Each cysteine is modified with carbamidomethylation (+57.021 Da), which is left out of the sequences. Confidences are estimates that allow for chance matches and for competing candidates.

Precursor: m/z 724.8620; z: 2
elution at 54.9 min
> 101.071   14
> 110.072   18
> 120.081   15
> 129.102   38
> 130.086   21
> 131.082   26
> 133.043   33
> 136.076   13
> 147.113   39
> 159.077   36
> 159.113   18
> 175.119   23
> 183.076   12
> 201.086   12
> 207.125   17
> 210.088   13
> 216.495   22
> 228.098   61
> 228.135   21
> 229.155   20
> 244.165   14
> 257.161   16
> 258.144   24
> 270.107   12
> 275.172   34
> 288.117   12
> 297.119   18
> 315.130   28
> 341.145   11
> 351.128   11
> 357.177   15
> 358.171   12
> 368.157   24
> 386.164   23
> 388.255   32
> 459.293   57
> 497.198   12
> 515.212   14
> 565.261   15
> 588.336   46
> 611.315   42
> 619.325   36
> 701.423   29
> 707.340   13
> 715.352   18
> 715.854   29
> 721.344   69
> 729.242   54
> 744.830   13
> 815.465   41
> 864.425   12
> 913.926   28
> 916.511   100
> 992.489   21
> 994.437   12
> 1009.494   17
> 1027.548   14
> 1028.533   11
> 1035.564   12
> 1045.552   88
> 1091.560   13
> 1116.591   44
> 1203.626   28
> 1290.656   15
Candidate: GTSSAETNLEALQK (0.99)
Precursor mass error: -4.1 ppm
Explained intensity: 60%
Bonds covered: 12 of 13
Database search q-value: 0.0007
Protein: Dual specificity mitogen-activated protein kinase kinase 1 (Map2k1, P31938)
Cleavage: one end was not made by the enzyme
Interpreted peaks:
ion	m/z
imm(Q)	101.071
y1-H2O	129.102
y1-NH3	130.086
a2	131.082
y1	147.113
b2	159.077
internal AE-H2O	183.076
internal AE	201.086
b3-H2O	228.098
internal NL	228.135
y2-H2O	257.161
y2-NH3	258.144
internal SAE-H2O	270.107
y2	275.172
internal SAE	288.117
b4-H2O	315.130
internal NLE	357.177
b5-H2O	386.164
y3	388.255
y4	459.293
b6-H2O	515.212
y5	588.336
y6	701.423
parent-H2O 2+	715.854
y7	815.465
y8	916.511
y9-H2O	1027.548
y9-NH3	1028.533
y9	1045.552
y10	1116.591
y11	1203.626
y12	1290.656

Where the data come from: The analysed material came from Mus musculus. Sample conditions: genotype: wild type; health: healthy. Digestion enzyme: trypsin. The measurements used Q Exactive HF-X as the mass spectrometer and HCD for fragmentation.